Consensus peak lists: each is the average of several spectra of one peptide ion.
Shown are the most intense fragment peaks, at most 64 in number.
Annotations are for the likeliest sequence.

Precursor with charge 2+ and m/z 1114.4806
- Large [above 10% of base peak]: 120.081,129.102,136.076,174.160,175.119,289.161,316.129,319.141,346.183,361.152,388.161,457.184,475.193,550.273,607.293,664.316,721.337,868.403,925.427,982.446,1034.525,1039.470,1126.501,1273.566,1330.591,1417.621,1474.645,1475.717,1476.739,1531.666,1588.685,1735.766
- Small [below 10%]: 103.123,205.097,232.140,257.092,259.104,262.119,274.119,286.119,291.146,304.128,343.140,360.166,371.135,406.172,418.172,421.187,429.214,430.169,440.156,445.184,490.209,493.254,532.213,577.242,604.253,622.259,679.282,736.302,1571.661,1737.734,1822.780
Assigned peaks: 175.119 (y1); 232.140 (y2); 289.161 (y3); 346.183 (y4); 493.254 (y5); 550.273 (y6); 607.293 (y7); 664.316 (y8); 721.337 (y9); 868.403 (y10); 925.427 (y11); 982.446 (y12); 1039.470 (y13); 1126.501 (y14); 1273.566 (y15); 1330.591 (y16); 1417.621 (y17); 1474.645 (y18); 1531.666 (y19); 1588.685 (y20); 1822.780 (y22); 205.097 (b2); 262.119 (b3); 319.141 (b4); 406.172 (b5); 1571.661 (y20-NH3); 388.161 (b5-H2O); 475.193 (b6-H2O); 622.259 (b7-H2O); 679.282 (b8-H2O); 736.302 (b9-H2O); 291.146 (a4); 259.104 (GGGS internal); 120.081 (F immonium)
Peptide call: FGGGSSFGGGSGFSGGGFGGGGFGGGR
Match confidence: 99%
Runners-up: none in contention
PTMs: none
Elemental formula: C97H130N30O32
Calculated mass: 2226.9467 Da
Explained intensity: 69%
Protein match: Keratin, type II cytoskeletal 2 epidermal (KRT2, P35908)
Protein positions: 96-122
Taxon: Homo sapiens
Order taken from the database: F1-G2, S6-F7

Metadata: Material from Homo sapiens was analysed. The technique used to fragment the peptides was HCD.